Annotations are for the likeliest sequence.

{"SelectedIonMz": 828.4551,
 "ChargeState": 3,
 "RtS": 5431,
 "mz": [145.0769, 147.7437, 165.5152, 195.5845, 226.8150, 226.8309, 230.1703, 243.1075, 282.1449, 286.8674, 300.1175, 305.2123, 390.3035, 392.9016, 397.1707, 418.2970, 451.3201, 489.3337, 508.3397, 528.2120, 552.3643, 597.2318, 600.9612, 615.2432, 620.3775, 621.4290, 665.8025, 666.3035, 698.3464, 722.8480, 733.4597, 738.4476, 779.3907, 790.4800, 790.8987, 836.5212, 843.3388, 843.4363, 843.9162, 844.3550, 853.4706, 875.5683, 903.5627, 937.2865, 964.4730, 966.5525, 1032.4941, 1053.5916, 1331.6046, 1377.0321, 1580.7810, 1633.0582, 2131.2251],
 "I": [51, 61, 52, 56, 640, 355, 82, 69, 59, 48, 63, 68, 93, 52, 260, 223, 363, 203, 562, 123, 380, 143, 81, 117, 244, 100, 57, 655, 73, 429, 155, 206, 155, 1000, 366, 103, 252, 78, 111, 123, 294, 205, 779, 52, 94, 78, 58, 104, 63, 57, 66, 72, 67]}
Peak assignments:
m/z 451.3201: y1 +K[+304.2071]
m/z 552.3643: y2 +T
m/z 738.4476: y3 +W
m/z 853.4706: y4 +D
m/z 966.5525: y5 +I
m/z 1053.5916: y6 +S
m/z 1580.7810: y11
m/z 790.8987: y11++
m/z 418.2970: b1 +[+304.2071]-I
m/z 489.3337: b2 +A
m/z 620.3775: b3 +M
m/z 733.4597: b4 +L
m/z 790.4800: b5 +G
m/z 903.5627: b6 +I
m/z 390.3035: a1
m/z 875.5683: a6
m/z 282.1449: int PPS
m/z 300.1175: int PSD
m/z 397.1707: int PPSD
m/z 528.2120: int PPSDM
m/z 615.2432: int PPSDMS
m/z 305.2123: intact tag
ID: [+304.2071]-IAMLGIPPSDMSIDWTK[+304.2071] (confidence 0.99)
Modifications: a TMTpro tag on the N-terminus and a TMTpro tag on K17; Formula: C100[13C]14H185N21[15N]4O31S2; Calculated mass: 2482.3461 Da; Precursor error: -1.1 ppm; Intensity explained: 53%; Bonds covered: 12 of 16; Residues whose order the peaks leave open: P7-M11

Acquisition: For digestion, trypsin was used. MS instrument: Orbitrap Fusion Lumos.